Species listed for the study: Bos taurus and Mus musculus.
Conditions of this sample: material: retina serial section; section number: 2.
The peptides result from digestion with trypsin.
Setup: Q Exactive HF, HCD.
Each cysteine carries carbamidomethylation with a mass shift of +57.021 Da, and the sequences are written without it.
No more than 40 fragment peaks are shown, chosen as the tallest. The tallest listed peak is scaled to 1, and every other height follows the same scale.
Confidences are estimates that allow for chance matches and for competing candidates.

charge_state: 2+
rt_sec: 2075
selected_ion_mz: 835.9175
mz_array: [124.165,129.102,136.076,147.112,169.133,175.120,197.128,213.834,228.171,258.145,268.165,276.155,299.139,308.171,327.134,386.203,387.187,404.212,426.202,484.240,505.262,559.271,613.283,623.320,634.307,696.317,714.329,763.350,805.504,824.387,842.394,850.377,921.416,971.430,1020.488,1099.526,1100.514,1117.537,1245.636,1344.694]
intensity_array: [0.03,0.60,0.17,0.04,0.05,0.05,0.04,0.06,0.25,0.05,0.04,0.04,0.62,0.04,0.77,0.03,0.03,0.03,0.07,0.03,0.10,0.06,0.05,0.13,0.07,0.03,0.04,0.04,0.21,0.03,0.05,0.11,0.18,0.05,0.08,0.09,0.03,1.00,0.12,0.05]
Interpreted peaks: y1-H2O = 129.102, Y immonium = 136.076, y1 = 147.112, int. PV-CO = 169.133, int. PV = 197.128, int. VK = 228.171, y2-H2O = 258.145, int. PVA = 268.165, y2 = 276.155, a2 = 299.139, b2 = 327.134, y3-H2O = 386.203, y3-NH3 = 387.187, y3 = 404.212, b3 = 426.202, int. PVASE = 484.240, y4 = 505.262, y10^2 = 559.271, int. PVASEE = 613.283, y11^2 = 623.320, y5 = 634.307, y6 = 763.350, y7 = 850.377, y8 = 921.416, y9 = 1020.488, y10-H2O = 1099.526, y10-NH3 = 1100.514, y10 = 1117.537, y11 = 1245.636, y12 = 1344.694
Leading candidate: YYVKPVASEETQEK
Certainty: 0.99
Monoisotopic mass: 1669.8199 Da
Error: +0.3 ppm
Measured neutral mass: 1669.820 Da
Order not shown by the fragments: none